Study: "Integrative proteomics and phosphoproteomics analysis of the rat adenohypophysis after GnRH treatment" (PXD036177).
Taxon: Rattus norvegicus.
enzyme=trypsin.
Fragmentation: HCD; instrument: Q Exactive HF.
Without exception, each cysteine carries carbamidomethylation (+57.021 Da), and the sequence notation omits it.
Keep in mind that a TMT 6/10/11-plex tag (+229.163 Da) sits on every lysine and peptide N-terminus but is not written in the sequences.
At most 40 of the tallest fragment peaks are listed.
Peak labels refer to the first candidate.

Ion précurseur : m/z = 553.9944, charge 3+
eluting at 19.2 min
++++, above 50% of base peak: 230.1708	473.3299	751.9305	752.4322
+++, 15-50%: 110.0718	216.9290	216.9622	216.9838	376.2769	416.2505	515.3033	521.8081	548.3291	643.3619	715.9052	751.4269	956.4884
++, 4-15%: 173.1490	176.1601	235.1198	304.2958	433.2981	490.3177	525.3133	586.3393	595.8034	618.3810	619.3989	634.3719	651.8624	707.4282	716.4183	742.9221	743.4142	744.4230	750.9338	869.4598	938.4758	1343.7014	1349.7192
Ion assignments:
- 230.1708: tag ion
- 376.2769: y1+
- 490.3177: y2+
- 521.8081: b4++
- 548.3291: p-NH3+++
- 618.3810: y3+
- 634.3719: y6++
Possible identities: {"YKYEQNK": "highly likely, 90%"}
Formula: C68[13C]12H125N14[15N]3O20 | Precursor error: +0.8 ppm | Explained intensity: 20% | Backbone bonds with an ion: 4 of 6 | From protein: Guanine nucleotide-binding protein subunit alpha-11 (Gna11, Q9JID2) | Protein positions: 101-107 | Observed mass: 1658.961 Da | Order not shown by the fragments: K2-E4
Further peaks fit a co-eluting peptide: GLDQPESPHPK/3 at m/z 554.98, with y2+ 473.3299, b3+ 515.3033, b4+ 643.3619, b6+ 869.4598, b7+ 956.4884